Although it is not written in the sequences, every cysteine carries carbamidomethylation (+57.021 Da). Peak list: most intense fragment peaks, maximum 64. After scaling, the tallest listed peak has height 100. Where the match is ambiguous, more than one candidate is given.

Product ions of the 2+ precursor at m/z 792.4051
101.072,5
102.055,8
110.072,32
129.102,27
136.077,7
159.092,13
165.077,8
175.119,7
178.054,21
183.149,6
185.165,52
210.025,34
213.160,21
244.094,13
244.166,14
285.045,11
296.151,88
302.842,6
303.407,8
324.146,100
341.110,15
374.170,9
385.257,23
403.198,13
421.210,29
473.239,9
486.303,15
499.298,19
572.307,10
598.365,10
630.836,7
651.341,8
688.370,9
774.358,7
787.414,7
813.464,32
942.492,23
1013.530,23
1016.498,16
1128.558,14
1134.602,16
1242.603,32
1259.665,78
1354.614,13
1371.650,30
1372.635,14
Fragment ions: y1 +R 175.119, y3 +PL 385.257, y4 +N 499.298, y5 +V 598.365, y7 +NT 813.464, y8 +E 942.492, y9 +A 1013.530, y10 +D 1128.558, y11 +N 1242.603, y12 +E 1371.650, b2 +VI 213.160, y12-NH3 1354.614, a2 185.165, immonium E 102.055
Proposed sequence: VIENDAENTVNPLR (prob. 0.99)
Molecular formula: C66H110N20O25 | Calculated mass: 1582.7951 Da | Intensity explained: 32% | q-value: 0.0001 | Neutral mass: 1582.796 Da | Order not shown by the fragments: V1-I2, N8-T9, P12-L13

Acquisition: Digestion protease: trypsin. Mass spectrometer: Q Exactive. Fragmentation method: HCD.